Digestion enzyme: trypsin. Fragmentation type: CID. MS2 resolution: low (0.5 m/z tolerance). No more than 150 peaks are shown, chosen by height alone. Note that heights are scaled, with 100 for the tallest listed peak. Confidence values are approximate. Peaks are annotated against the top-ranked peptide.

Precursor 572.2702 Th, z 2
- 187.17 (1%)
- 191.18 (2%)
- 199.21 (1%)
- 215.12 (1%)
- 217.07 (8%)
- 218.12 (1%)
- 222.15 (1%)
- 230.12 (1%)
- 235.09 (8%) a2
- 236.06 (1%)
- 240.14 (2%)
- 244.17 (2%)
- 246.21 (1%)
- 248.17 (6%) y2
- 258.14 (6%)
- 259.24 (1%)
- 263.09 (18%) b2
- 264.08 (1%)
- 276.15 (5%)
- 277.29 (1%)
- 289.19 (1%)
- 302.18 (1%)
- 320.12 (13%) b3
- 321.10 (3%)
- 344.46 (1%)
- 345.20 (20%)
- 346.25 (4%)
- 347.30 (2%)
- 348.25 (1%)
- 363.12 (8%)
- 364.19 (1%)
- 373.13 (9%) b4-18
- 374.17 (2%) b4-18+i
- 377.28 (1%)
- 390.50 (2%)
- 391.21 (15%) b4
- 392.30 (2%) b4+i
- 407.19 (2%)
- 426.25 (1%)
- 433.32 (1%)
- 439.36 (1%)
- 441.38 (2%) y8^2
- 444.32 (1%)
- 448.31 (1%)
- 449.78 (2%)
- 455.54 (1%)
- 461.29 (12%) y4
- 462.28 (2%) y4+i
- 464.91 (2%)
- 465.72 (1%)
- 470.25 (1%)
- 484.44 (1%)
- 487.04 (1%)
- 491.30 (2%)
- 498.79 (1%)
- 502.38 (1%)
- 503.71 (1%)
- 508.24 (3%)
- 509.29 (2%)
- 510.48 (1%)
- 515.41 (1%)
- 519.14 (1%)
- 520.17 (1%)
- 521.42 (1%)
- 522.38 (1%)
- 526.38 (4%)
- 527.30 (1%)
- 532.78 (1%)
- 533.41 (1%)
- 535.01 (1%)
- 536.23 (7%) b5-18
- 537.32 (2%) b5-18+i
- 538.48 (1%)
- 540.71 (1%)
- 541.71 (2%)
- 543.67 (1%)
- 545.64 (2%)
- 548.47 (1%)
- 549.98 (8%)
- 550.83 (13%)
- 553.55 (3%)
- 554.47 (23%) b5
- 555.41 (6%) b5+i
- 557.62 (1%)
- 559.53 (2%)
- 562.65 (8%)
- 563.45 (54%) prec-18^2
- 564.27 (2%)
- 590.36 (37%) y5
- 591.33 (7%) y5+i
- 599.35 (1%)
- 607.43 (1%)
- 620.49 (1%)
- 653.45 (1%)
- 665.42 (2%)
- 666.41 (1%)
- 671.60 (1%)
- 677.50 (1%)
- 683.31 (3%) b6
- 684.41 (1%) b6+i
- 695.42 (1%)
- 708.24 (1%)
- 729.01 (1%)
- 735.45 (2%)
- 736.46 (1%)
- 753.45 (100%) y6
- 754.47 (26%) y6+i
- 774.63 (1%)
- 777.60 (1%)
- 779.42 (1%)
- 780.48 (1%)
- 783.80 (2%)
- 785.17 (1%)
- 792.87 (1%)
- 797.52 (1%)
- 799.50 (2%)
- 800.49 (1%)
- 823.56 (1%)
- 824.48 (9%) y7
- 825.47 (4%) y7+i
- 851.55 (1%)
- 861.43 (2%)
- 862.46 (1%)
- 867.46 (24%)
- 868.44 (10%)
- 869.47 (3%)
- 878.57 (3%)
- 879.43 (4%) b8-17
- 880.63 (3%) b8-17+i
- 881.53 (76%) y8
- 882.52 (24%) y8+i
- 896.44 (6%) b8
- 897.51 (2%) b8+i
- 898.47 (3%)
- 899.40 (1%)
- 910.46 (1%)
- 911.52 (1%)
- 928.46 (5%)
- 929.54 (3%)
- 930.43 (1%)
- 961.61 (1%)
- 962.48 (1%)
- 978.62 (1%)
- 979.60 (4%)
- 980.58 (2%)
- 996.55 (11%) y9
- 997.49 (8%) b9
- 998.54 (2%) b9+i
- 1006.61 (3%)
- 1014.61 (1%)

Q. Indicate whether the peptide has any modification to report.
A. No.

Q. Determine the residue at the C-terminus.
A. Lysine [K].

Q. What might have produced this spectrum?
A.
  FDGAYENVTK, very strong, 99%

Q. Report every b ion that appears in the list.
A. b2, b3, b4, b5, b6, b8 and b9.

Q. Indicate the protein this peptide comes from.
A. Uncharacterized protein (SAMN02745229_00017, A0A1M5PKH6, Butyrivibrio fibrisolvens), residues 335 to 344.